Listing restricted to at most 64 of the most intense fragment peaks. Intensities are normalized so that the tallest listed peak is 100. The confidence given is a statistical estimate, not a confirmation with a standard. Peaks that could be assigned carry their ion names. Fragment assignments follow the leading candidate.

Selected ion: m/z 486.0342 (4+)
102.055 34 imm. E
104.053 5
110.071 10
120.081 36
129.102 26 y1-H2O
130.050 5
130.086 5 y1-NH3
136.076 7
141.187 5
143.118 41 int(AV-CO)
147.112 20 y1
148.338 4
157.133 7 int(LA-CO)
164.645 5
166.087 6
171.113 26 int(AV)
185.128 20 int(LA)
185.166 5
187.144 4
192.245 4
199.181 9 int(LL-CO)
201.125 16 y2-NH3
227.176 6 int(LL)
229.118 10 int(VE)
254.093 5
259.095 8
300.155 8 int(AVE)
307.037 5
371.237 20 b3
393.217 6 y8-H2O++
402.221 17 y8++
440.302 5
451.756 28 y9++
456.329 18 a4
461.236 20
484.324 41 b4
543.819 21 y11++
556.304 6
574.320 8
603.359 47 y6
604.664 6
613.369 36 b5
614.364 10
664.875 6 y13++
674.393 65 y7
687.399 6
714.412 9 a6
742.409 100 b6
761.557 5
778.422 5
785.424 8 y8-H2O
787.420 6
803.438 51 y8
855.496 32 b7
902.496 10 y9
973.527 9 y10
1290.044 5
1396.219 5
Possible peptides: {"RLTLEELLAVEAGATRAK": "99%"}
Formula: C84H149N25O27 | Calculated mass: 1940.1055 Da | Precursor error: +1.1 ppm | Protein: U8 snoRNA-decapping enzyme (NUDT16, Q96DE0) | Organism: Homo sapiens | Neutral mass: 1940.108 Da

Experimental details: The sample material stems from Homo sapiens. Sample details: method: Q Exactive, LC-MS/MS. Digestion protease: trypsin. Fragmentation | HCD.